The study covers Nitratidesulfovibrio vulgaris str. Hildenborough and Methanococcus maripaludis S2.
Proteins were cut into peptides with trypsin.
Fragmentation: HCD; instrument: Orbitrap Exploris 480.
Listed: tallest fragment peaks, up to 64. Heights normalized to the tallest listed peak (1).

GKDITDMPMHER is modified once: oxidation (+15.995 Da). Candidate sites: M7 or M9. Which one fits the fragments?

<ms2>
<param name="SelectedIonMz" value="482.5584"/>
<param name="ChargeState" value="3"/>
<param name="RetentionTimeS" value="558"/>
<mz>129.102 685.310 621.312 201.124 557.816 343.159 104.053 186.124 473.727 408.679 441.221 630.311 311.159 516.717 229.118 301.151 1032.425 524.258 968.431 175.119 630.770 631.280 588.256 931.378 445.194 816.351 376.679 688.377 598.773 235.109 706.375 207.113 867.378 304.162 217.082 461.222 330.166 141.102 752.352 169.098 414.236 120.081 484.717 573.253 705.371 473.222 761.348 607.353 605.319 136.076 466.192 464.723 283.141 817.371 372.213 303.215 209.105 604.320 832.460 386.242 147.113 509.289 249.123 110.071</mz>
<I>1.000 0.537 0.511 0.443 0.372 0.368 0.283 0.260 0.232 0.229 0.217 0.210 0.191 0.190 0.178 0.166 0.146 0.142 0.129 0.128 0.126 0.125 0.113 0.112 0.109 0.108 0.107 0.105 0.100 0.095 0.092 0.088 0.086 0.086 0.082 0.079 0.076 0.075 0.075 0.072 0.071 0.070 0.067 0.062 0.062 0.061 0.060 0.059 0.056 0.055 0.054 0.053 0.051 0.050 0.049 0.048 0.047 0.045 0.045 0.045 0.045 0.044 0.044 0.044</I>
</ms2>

The modification is placed on M9, which gives GKDITDMPM(+15.99)HER. With the modification on M9 there is a fit to y5++ at 343.159, y4+ at 588.256 and y5+ at 685.310; with it on M7 there is not.

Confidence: 99%
Annotation: imm(M) = 104.053; imm(H) = 110.071; b2-NH3+ = 169.098; y1+ = 175.119; b2+ = 186.124; DI-CO internal = 201.124; TD internal = 217.082; DI internal = 229.118; b3-H2O+ = 283.141; b3+ = 301.151; y2+ = 304.162; y5-CH4SO++ = 311.159; DIT internal = 330.166; y5++ = 343.159; y6-CH4SO++ = 376.679; a4+ = 386.242; y6++ = 408.679; b4+ = 414.236; y3+ = 441.221; DITD internal = 445.194; prec-CH4SO+++ = 461.222; y7++ = 466.192; y8-CH4SO++ = 484.717; y8++ = 516.717; y4-CH4SO+ = 524.258; y9++ = 573.253; y4+ = 588.256; y10-CH4SO++ = 598.773; y5-CH4SO+ = 621.312; b6+ = 630.311; y10++ = 630.770; y5+ = 685.310; y6-CH4SO+ = 752.352; b7+ = 761.348; y6+ = 816.351; y7-CH4SO+ = 867.378; y7+ = 931.378; y8-CH4SO+ = 968.431; y8+ = 1032.425